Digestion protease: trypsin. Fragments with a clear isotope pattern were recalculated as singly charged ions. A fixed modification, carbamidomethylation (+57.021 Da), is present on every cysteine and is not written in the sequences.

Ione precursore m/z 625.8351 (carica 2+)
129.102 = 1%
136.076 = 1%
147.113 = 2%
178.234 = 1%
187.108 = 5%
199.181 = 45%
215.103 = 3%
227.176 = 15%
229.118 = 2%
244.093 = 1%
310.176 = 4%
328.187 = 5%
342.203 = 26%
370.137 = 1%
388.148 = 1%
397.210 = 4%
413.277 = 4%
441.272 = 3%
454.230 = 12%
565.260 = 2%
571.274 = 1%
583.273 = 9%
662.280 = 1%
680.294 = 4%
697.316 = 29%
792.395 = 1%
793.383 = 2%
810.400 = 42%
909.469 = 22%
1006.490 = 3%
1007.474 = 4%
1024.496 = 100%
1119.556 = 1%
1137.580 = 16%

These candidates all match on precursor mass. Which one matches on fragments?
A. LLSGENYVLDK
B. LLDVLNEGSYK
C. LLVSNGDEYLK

Option B, LLDVLNEGSYK. Compare the matched b and y ions: 4 for A, 13 for B and 5 for C.

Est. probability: 0.99
Identified fragments:
ion	m/z
y1-H2O	129.10
Imm-Y	136.08
y1	147.11
int DV-CO	187.11
a2	199.18
int DV	215.10
b2	227.18
int LD	229.12
int NE	244.09
y2	310.18
int LDV	328.19
b3	342.20
int NEGS	388.15
y3	397.21
a4	413.28
b4	441.27
y4	454.23
y5-H2O	565.26
y5	583.27
y6-NH3	680.29
y6	697.32
y7-H2O	792.40
y7	810.40
y8	909.47
y9-H2O	1006.49
y9-NH3	1007.47
y9	1024.50
y10	1137.58